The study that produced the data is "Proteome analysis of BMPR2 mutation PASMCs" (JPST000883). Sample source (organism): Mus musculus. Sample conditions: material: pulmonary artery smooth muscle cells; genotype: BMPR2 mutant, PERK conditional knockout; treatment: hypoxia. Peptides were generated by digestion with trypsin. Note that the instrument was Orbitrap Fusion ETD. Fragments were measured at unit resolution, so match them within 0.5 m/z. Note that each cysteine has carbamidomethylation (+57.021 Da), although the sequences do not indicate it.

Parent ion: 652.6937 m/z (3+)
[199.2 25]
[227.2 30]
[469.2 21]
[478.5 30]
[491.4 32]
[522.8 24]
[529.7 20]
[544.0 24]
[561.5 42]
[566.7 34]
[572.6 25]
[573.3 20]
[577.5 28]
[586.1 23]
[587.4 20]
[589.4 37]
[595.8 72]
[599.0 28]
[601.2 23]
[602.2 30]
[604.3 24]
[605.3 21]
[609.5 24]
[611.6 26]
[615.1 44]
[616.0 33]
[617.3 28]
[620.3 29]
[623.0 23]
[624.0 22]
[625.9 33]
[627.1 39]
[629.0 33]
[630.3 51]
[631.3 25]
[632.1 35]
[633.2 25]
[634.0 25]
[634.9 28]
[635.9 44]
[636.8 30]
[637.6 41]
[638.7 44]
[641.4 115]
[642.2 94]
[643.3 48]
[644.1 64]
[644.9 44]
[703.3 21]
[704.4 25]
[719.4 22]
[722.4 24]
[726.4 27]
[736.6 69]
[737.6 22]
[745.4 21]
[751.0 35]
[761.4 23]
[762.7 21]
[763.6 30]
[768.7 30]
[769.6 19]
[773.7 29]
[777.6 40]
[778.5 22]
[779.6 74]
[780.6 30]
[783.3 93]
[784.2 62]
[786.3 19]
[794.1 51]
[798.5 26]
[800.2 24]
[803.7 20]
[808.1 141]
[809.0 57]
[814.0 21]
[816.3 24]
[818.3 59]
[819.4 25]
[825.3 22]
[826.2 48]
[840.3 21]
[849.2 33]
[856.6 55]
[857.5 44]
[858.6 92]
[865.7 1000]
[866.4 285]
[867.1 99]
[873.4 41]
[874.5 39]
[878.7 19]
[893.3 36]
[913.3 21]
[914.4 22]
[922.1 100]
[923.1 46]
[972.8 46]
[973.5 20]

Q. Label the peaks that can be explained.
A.
808.1	y15^2
865.7	y16^2
922.1	y17^2
227.2	b2
641.4	b7

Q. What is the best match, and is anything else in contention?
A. ILDGGGQNDILEIKELTK - 99%

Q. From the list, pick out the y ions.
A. y15, y16 and y17.

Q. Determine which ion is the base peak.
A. The m/z 865.7 peak is y16^2, meaning the last 16 residues (DGGGQNDILEIKELTK), charge 2+.

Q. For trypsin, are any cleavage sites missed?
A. 1 in total, after K14.